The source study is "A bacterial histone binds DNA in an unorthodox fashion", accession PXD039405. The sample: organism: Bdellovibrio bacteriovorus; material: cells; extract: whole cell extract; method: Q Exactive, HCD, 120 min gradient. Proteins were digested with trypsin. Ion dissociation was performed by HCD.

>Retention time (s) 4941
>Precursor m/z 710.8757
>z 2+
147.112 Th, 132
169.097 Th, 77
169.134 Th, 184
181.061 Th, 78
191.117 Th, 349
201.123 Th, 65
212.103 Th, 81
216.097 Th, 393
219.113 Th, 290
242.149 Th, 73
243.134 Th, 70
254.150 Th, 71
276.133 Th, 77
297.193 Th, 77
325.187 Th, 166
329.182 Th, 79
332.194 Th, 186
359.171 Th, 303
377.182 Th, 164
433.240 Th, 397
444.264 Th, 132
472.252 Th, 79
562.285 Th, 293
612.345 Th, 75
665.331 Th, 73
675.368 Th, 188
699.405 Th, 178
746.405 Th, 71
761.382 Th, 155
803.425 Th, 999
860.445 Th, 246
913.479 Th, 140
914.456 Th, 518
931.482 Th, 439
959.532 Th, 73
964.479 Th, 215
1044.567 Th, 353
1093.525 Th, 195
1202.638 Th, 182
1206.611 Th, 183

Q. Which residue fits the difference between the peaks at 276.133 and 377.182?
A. The gap comes to 101.049. The residue that fits is threonine (T), residue mass 101.048.

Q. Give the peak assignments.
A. y1 +K 147.11 | y3 +GQ 332.19 | y4 +T 433.24 | y5 +E 562.29 | y6 +I 675.37 | y7 +A 746.41 | y8 +G 803.43 | y9 +Q 931.48 | y10 +L 1044.57 | y12 +GT 1202.64 | b2 +FA 219.11 | b3 +G 276.13 | b4 +T 377.18 | y9-H2O 913.48 | y9-NH3 914.46 | b4-H2O 359.17 | b5-H2O 472.25 | a2 191.12 | LQ internal 242.15 | IE internal 243.13

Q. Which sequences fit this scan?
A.
1) FAGTLQGAIETGQK [0.99]